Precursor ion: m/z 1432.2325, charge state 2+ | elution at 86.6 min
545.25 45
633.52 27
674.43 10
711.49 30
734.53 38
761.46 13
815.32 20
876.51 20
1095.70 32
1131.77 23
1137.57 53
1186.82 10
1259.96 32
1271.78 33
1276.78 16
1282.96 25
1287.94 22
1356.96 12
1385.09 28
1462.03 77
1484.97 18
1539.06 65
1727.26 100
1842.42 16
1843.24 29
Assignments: 1727.26 [b15], 1137.57 [y11], 545.25 [y5], 734.53 [a6], 1271.78 [b11], 1385.09 [b12], 633.52 [b5], 1131.77 [b20(2+)], 876.51 [b7], 1356.96 [a12]
Hits:
* SIFERENPKGIIVQDDGEYAGVIGEK (90%)
Error: +3.7 ppm
Matched intensity: 48%
Backbone bonds with an ion: 7 of 25
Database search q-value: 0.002
Neutral mass: 2862.450 Da

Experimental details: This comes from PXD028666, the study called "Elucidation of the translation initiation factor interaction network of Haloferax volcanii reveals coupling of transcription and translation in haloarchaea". This one is from Haloferax volcanii. The sample: material: cytoplasmic extract, nickel affinity eluate; extract: His6-tag co-affinity isolation, tryptic digest. Proteins were subjected to digestion with trypsin. Note that the data were acquired on LTQ Orbitrap Velos with CID fragmentation. Fragment masses are of low resolution, good to about 0.5 m/z.